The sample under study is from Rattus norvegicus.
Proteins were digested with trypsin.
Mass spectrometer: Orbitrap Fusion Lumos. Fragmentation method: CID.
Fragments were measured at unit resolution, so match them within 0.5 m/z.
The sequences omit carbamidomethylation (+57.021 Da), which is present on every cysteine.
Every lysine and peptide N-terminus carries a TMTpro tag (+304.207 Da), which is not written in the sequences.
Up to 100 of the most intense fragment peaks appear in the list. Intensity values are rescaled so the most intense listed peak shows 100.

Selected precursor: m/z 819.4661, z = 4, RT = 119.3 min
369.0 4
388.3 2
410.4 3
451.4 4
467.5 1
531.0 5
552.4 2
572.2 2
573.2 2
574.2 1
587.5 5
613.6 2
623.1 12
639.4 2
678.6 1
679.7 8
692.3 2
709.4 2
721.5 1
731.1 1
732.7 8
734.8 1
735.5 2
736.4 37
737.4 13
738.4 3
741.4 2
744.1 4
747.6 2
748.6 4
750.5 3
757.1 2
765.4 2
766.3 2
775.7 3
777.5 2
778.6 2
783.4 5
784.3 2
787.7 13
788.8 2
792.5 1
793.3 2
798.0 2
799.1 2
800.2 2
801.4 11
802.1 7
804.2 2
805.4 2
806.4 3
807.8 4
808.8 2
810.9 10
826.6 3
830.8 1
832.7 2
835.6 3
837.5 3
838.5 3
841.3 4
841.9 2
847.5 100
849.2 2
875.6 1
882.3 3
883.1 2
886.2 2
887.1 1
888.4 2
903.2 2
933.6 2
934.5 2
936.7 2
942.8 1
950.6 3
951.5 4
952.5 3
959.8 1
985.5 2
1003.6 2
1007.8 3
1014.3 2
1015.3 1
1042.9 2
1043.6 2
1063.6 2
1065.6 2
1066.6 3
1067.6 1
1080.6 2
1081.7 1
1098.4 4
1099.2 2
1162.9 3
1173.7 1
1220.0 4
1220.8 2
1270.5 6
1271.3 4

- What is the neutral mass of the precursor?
  First m/z − 1.00728, then × 4: 3273.835 Da.

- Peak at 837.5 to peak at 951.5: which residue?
  Gap: 114.0 | Match: asparagine (N) | Residue mass: 114.0

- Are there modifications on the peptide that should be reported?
  No modification to report.

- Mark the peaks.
  * 451.4 = y1
* 623.1 = b10^2
* 639.4 = y3
* 679.7 = b11^2
* 736.4 = y4
* 737.4 = y4 13C
* 744.1 = b12^2
* 837.5 = y5
* 847.5 = a5
* 933.6 = y6-18
* 934.5 = y6-18 13C
* 951.5 = y6
* 952.5 = y6 13C
* 1098.4 = b15^2

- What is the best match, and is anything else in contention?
  QLSLEGAGLAIEEFKENTPSTK (99%)

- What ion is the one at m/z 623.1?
  m/z 623.1: b10^2, the first 10 residues (QLSLEGAGLA), charge 2+.